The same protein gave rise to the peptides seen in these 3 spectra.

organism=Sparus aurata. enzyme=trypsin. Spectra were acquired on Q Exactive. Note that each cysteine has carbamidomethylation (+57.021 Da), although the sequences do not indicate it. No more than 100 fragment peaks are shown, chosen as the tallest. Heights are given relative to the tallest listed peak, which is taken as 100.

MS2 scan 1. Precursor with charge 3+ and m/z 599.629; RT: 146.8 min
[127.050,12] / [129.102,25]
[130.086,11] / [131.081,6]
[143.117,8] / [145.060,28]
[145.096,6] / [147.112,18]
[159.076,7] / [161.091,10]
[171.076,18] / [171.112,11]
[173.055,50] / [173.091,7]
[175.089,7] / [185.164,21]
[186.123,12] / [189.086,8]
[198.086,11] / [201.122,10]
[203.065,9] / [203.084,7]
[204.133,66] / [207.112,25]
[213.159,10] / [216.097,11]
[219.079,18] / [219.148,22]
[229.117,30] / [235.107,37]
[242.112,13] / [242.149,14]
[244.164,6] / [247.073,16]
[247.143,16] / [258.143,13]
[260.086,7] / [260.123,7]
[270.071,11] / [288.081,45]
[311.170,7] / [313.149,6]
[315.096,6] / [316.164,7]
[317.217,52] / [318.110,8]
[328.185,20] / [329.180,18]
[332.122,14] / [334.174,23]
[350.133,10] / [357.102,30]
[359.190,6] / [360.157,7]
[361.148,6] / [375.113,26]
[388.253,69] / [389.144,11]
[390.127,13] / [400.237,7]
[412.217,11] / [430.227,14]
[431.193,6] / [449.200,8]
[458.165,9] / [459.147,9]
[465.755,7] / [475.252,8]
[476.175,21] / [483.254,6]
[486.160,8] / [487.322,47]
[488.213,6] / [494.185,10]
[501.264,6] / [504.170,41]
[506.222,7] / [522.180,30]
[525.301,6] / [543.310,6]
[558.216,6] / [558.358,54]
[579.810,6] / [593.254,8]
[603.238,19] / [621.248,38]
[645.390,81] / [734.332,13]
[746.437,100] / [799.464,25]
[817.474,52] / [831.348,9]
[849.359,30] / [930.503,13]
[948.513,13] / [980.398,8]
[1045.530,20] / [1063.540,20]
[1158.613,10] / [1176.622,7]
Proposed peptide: DGDSFVLDMATSAVALGK (confident, 99%)
Ion assignments: y8 (746.44), y7 (645.39), y4 (388.25), y2 (204.13), y6 (558.36), y9 (817.47), y3 (317.22), b2 (173.06), y5 (487.32), b3 (288.08), b5-H2O (504.17), b6 (621.25), int SF (235.11), int LD (229.12), b8 (849.36), b4-H2O (357.10), b5 (522.18), a2 (145.06), b4 (375.11), y1-H2O (129.10), int SF-CO (207.11), y9-H2O (799.46), int SFV (334.17), int FV-CO (219.15), int VL-CO (185.16), int VLD (328.19), y11 (1063.54), y11-H2O (1045.53), b6-H2O (603.24), y1 (147.11), int DM-CO (219.08), int SAVA (329.18), int TS-H2O (171.08), int FV (247.14), int DM (247.07), int DSF-H2O (332.12), int AVA (242.15), y10-H2O (930.50), int SAV (258.14), y10 (948.51), int ATS-H2O (242.11), b7 (734.33), y2-H2O (186.12), y1-NH3 (130.09), int AV (171.11), b3-H2O (270.07), int DSF (350.13), int VL (213.16), y12-H2O (1158.61), int LD-CO (201.12), a5 (494.19), int TS-CO (161.09), int DS (203.07), b8-H2O (831.35), int AV-CO (143.12), int TS (189.09), int DSFV (449.20), a6 (593.25), b9 (980.40), int DMA (318.11), int FVLD (475.25), int SA (159.08), int ATS (260.12), y10-H2O(2+) (465.76), int MA-CO (175.09), a3 (260.09), y9-H2O(2+) (400.24), int AT (173.09), int MA (203.08), y12 (1176.62), int SFV-H2O (316.16), int LDM (360.16), y5(2+) (244.16), int SA-CO (131.08), int LDMA (431.19), y12-H2O(2+) (579.81), int AT-CO (145.10), int TSAV (359.19)

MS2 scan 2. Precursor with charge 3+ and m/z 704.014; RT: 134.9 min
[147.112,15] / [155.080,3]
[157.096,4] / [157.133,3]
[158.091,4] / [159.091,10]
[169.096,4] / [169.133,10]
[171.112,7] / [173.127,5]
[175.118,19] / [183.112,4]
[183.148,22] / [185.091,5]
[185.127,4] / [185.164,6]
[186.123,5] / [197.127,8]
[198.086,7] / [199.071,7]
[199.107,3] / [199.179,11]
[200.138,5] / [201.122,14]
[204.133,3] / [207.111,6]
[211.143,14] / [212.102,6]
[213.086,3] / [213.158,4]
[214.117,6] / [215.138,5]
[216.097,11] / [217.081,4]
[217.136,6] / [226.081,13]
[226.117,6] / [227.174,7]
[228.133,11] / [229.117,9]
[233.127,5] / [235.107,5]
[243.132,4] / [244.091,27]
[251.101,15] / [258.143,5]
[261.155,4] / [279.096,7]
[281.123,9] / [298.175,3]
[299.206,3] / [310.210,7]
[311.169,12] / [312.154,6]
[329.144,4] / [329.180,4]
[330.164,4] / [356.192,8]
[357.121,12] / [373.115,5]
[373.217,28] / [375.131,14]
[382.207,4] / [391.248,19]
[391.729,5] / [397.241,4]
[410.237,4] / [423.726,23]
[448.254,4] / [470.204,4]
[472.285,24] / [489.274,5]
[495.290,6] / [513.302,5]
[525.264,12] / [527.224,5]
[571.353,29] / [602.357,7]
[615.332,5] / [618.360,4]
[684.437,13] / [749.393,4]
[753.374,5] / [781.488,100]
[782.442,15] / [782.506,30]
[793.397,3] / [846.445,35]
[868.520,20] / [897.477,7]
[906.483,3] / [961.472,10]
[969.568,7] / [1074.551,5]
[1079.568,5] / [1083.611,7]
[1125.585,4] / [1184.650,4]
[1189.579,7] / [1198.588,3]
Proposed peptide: ENMIGM(ox)SFTNTSPLVVPTR (confident, 99%)
Ion assignments: y7 (781.49), y5 (571.35), y3 (373.22), b2 (244.09), y4 (472.29), int PL-CO (183.15), y8 (868.52), y7(2+) (391.25), y1 (175.12), int PL (211.14), b3 (375.13), y6 (684.44), b2-H2O (226.08), b3-H2O (357.12), a2 (216.10), y4-NH3(2+) (228.13), int VP-CO (169.13), int VP (197.13), y3-NH3 (356.19), int IG (171.11), y10 (1083.61), y9 (969.57), int PLV (310.21), int LV-CO (185.16), int SF-CO (207.11), b5-H2O (527.22), int SP (185.09), int SF (235.11), int SPLV (397.24), int SP-CO (157.10), y11 (1184.65), int LV (213.16), y1-NH3 (158.09), b4-H2O (470.20), int SPL (298.18), int PT (199.11)

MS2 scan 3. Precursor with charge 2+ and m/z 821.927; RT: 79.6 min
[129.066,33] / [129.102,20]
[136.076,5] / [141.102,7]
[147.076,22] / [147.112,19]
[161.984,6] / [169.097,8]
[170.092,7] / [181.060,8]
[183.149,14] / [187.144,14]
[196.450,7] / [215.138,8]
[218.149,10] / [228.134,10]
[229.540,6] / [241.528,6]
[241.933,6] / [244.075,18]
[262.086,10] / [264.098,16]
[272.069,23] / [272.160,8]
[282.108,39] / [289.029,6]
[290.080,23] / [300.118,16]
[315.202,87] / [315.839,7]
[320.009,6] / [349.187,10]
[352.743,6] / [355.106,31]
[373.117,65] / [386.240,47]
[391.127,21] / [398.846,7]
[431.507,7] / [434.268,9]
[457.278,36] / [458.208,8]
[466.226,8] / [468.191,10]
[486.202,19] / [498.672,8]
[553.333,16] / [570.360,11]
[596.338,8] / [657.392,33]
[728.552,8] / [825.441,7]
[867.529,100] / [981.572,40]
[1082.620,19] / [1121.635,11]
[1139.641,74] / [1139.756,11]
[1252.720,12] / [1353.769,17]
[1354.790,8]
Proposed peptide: ECTLGTNPISLAAPAK (confident, 99%)
Ion assignments: y9 (867.53), y3 (315.20), y12 (1139.64), b3-H2O (373.12), y4 (386.24), y10 (981.57), y5 (457.28), y7 (657.39), b2 (290.08), b2-H2O (272.07), b3 (391.13), y1-H2O (129.10), b4-H2O (486.20), y11 (1082.62), y1 (147.11), y14 (1353.77), y6-NH3 (553.33), int TL-CO (187.14), y13 (1252.72), y12-H2O (1121.64), y6 (570.36), a2 (262.09), y2 (218.15), y9(2+) (434.27), int TL (215.14), int TLG (272.16), int AP (169.10), int AP-CO (141.10)

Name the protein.
Uncharacterized oxidoreductase YjmC-like (LOC115587339, A0A671UD72).

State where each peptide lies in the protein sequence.
ENMIGMSFTNTSPLVVPTR (133-151), ECTLGTNPISLAAPAK (154-169), DGDSFVLDMATSAVALGK (170-187).

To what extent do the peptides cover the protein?
53 of 362 residues (15%).